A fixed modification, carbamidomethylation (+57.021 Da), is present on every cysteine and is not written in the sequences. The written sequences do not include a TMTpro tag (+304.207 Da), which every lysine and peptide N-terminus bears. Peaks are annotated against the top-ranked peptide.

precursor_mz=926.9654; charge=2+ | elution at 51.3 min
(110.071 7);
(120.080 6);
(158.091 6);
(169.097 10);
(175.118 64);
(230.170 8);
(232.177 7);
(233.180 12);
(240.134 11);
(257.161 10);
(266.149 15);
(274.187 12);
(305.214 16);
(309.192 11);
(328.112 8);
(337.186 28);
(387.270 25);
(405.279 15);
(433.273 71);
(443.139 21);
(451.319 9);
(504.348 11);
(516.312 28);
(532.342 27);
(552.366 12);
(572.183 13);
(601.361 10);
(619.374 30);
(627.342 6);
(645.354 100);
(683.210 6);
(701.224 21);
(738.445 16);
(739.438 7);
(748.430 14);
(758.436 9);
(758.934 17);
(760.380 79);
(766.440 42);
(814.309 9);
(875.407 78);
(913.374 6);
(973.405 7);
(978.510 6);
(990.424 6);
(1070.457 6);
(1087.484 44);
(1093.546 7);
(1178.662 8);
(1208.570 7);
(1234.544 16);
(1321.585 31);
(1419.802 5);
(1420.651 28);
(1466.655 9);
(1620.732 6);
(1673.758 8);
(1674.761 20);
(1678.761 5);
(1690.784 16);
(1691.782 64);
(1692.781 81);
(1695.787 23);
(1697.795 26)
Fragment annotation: 175.12: y1, 274.19: y2, 387.27: y3, 516.31: y4, 645.35: y5, 760.38: y6, 875.41: y7, 1087.48: y9, 1234.54: y10, 1321.59: y11, 1420.65: y12, 433.27: b1, 532.34: b2, 619.37: b3, 766.44: b4, 978.51: b6, 1093.55: b7, 1208.57: b8, 1466.66: b10, 158.09: y1-NH3, 257.16: y2-NH3, 627.34: y5-H2O, 973.41: y8-NH3, 1070.46: y9-NH3, 601.36: b3-H2O, 748.43: b4-H2O, 405.28: a1, 504.35: a2, 738.45: a4, 328.11: int(PDD), 443.14: int(PDDD), 572.18: int(PDDDE), 701.22: int(PDDDEE), 120.08: Imm-F, 305.21: whole tag
Top candidate: QVSFPDDDEEIVR, confident
Mods: only the fixed ones
Chemical formula: C74[13C]7H126N18[15N]2O29
Calculated mass: 1851.9175 Da
Mass error: -0.7 ppm
Matched intensity: 66%
Protein match: Sprouty-related, EVH1 domain-containing protein 2 (SPRED2, Q7Z698)
Position in protein: 204-216
Taxon: Homo sapiens
Stretches of unproven order: P5-D6

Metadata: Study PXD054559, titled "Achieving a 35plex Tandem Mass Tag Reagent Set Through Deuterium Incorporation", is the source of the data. Origin (species): Homo sapiens. The digesting enzyme was trypsin. Peptides were fragmented with HCD.